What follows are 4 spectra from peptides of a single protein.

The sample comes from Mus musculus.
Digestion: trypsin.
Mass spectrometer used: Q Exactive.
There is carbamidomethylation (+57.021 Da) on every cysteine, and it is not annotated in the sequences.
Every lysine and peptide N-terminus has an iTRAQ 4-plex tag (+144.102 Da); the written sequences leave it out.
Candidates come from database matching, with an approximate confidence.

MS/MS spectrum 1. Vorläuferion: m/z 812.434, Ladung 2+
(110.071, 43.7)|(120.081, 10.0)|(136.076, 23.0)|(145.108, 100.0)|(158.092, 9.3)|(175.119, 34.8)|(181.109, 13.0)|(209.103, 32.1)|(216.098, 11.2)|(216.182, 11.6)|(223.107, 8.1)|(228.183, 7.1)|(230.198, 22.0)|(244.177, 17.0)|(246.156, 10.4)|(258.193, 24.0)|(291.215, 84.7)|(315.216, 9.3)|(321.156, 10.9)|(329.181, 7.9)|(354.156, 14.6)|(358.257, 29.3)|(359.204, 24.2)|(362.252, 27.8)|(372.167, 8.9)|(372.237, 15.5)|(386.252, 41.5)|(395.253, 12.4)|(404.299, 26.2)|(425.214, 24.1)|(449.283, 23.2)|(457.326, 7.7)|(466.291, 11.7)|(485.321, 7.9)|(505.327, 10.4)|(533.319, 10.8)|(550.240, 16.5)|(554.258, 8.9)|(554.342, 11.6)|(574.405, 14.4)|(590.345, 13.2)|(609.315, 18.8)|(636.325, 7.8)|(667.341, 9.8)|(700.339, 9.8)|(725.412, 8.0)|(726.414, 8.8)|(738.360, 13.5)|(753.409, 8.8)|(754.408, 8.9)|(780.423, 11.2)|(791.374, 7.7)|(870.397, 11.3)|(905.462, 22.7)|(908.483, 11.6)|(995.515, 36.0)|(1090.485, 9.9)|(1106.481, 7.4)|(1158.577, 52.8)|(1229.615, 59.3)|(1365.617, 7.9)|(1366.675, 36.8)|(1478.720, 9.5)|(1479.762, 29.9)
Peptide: IHAYSQLLESYR (near certain, 99%)
Annotated peaks: 175.12 (y1), 425.21 (y3), 554.26 (y4), 667.34 (y5), 780.42 (y6), 908.48 (y7), 995.52 (y8), 1158.58 (y9), 1229.62 (y10), 1366.68 (y11), 258.19 (b1), 395.25 (b2), 466.29 (b3), 158.09 (y1-NH3), 321.16 (y2-NH3), 230.20 (a1), 329.18 (int. SQL), 372.17 (int. HAY), 110.07 (imm(H)), 136.08 (imm(Y)), 145.11 (cleaved tag)

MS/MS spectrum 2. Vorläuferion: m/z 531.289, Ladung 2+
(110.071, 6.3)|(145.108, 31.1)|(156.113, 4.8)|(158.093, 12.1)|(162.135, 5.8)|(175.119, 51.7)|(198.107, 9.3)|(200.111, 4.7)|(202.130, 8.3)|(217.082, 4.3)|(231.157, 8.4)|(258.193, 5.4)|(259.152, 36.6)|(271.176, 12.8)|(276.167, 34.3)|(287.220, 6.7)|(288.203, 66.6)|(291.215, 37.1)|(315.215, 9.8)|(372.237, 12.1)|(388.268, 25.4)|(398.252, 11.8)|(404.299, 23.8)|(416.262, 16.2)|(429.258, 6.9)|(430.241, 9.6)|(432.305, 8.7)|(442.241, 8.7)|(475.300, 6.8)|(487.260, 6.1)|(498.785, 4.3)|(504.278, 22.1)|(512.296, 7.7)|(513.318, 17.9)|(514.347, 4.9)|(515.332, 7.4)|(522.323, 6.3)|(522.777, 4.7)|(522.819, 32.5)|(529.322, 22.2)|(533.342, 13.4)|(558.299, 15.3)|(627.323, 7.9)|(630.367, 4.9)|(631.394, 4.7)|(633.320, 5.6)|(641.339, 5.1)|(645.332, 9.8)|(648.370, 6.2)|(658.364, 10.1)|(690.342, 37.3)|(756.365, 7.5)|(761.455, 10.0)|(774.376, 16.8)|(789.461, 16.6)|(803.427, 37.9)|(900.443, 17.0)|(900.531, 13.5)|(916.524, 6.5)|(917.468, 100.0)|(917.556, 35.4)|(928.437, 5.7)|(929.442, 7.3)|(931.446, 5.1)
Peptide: NLGESEIR (near certain, 99%)
Annotated peaks: 175.12 (y1), 288.20 (y2), 504.28 (y4), 633.32 (y5), 690.34 (y6), 803.43 (y7), 259.15 (b1), 372.24 (b2), 429.26 (b3), 558.30 (b4), 645.33 (b5), 774.38 (b6), 158.09 (y1-NH3), 271.18 (y2-NH3), 627.32 (b5-H2O), 756.37 (b6-H2O), 231.16 (a1), 522.78 (parent-NH3^2+), 145.11 (cleaved tag)

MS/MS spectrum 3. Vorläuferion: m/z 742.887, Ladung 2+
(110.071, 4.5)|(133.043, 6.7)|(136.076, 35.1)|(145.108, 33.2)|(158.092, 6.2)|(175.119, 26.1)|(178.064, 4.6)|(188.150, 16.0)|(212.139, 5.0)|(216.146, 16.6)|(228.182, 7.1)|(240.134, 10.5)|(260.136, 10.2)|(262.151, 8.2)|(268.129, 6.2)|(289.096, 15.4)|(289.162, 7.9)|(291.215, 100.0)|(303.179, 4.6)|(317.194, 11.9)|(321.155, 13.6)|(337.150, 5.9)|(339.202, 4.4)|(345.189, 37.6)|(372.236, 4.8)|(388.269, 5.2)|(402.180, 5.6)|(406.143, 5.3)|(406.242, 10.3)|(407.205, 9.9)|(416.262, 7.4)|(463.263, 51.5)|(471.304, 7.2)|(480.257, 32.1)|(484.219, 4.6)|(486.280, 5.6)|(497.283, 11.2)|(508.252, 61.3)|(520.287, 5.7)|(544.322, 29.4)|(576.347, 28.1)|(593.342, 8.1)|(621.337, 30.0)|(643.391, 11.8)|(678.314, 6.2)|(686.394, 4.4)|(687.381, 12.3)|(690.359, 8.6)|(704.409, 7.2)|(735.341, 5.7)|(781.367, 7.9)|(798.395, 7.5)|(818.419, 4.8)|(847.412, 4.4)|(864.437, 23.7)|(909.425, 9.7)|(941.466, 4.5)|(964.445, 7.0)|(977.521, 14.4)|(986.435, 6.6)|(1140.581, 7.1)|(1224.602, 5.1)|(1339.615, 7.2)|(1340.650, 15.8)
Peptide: AEYLCQIGDK (near certain, 99%)
Annotated peaks: 291.22 (y1), 406.24 (y2), 463.26 (y3), 576.35 (y4), 704.41 (y5), 864.44 (y6), 977.52 (y7), 1140.58 (y8), 216.15 (b1), 345.19 (b2), 508.25 (b3), 621.34 (b4), 781.37 (b5), 909.43 (b6), 686.39 (y5-H2O), 687.38 (y5-NH3), 847.41 (y6-NH3), 188.15 (a1), 317.19 (a2), 480.26 (a3), 593.34 (a4), 289.10 (int. CQ), 402.18 (int. LCQ), 133.04 (imm(C(cam))), 136.08 (imm(Y)), 145.11 (cleaved tag)

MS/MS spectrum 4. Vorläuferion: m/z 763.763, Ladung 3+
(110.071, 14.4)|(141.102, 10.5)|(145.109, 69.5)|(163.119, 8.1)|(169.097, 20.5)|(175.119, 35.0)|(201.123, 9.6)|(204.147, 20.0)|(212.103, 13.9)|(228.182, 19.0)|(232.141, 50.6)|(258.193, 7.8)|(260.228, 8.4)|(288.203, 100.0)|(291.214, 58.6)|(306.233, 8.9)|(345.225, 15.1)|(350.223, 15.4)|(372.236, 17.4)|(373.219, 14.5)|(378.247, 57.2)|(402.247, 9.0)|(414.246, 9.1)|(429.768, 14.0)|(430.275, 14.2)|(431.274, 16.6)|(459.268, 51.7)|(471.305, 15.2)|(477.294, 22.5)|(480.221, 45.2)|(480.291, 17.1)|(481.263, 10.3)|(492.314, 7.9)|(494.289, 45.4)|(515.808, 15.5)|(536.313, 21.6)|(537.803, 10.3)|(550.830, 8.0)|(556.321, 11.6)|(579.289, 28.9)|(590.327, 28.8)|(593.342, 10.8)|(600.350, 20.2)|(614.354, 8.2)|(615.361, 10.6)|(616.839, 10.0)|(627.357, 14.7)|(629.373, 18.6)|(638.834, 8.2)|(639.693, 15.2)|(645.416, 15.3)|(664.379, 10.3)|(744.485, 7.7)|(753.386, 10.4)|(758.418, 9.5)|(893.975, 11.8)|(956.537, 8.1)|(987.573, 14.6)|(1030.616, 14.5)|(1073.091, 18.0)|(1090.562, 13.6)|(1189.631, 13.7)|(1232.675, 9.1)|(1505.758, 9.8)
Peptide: IDKVNEIVETNRPDSK (near certain, 99%)
Annotated peaks: 291.21 (y1), 378.25 (y2), 590.33 (y4), 481.26 (y7^2+), 1090.56 (y8), 1189.63 (y9), 639.69 (y14^3+), 258.19 (b1), 373.22 (b2), 645.42 (b3), 744.49 (b4), 429.77 (b5^2+), 987.57 (b6), 494.29 (b6^2+), 550.83 (b7^2+), 345.23 (a2), 615.36 (int. KVNE), 145.11 (cleaved tag)

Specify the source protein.
26S proteasome non-ATPase regulatory subunit 6 (Psmd6, Q99JI4).

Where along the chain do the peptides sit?
NLGESEIR (94-101), AEYLCQIGDK (108-117), IHAYSQLLESYR (301-312), IDKVNEIVETNRPDSK (347-362).

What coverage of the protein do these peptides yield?
46 out of 389 residues (12%).